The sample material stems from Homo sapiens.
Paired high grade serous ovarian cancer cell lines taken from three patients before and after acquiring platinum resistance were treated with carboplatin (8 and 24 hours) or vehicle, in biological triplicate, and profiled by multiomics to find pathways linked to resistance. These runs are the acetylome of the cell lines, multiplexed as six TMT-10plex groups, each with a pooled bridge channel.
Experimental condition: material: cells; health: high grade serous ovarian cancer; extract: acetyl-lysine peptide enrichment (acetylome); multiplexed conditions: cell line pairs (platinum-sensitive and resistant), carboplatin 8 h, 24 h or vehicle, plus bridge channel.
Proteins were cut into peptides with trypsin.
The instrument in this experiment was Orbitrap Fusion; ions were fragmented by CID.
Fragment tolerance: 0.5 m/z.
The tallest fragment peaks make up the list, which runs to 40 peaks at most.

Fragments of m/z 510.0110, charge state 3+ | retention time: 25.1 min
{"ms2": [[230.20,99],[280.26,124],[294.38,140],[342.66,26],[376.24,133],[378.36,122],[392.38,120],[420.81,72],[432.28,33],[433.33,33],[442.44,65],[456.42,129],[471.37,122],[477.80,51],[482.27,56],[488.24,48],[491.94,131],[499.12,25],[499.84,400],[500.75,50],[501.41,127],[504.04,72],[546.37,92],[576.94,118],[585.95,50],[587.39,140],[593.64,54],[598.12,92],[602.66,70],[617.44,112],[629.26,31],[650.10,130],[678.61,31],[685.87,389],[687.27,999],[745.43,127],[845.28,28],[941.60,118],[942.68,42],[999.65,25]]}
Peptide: (tmt)-K(tmt)PVGAAK(ac)K(tmt) [firm]
Modifications: a TMT 6/10/11-plex tag on the N-terminus, a TMT 6/10/11-plex tag on K1, acetylation on K7 and a TMT 6/10/11-plex tag on K8 | Error: -0.3 ppm | Share of listed intensity explained: 37% | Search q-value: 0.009 | Protein match: Histone H1.2 (H1-2, P16403) | Residues: 130-137 | Organism: Homo sapiens | Measured neutral mass: 1527.011 Da
Peak identities:
b(1)(2+)	294.38
b(1)	587.39
y(1)	376.24
b(6)(2+)	491.94
b(5)(2+)	456.42
y(5)	745.43
y(7)(2+)	471.37
b(3)(2+)	392.38
y(7)	941.60
b(7)(2+)	576.94
y(3)	617.44
y(4)(3+)	230.20
y(2)	546.37
prec-18(3+)	504.04
b(4)(2+)	420.81
y(7) 13C	942.68
b(2)(2+)	342.66